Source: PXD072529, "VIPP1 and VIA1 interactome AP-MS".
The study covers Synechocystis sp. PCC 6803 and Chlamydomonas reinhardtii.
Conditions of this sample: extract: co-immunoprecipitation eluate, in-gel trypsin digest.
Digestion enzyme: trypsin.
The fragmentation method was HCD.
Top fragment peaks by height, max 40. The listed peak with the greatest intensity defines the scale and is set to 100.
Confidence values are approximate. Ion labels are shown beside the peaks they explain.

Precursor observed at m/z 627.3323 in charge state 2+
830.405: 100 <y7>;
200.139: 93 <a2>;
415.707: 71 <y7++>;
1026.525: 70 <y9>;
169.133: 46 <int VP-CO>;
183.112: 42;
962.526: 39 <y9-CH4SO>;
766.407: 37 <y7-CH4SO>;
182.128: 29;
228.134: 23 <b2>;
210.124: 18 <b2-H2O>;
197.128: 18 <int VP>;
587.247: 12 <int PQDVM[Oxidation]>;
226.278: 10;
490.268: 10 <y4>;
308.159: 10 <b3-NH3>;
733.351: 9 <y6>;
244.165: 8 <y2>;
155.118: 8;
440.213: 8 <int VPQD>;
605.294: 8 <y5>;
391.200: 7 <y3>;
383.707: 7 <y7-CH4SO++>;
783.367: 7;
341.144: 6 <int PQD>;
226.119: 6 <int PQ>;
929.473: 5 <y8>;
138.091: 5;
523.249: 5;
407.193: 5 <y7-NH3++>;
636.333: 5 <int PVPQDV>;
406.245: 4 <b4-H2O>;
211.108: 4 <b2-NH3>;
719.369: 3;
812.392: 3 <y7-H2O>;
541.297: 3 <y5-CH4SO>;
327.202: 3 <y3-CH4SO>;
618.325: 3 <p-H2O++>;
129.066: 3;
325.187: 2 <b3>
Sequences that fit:
  QVPVPQDVM[Oxidation]PK	0.99
Molecular formula: C55H92N14O17S
Calculated mass: 1252.6486 Da
Precursor error: +1.2 ppm
Backbone bonds with an ion: 8 of 10
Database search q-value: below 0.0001
From protein: Uncharacterized protein (CHLRE_10g444500v5, A8IHY1)
Protein's organism: Chlamydomonas reinhardtii
Measured neutral mass: 1252.650 Da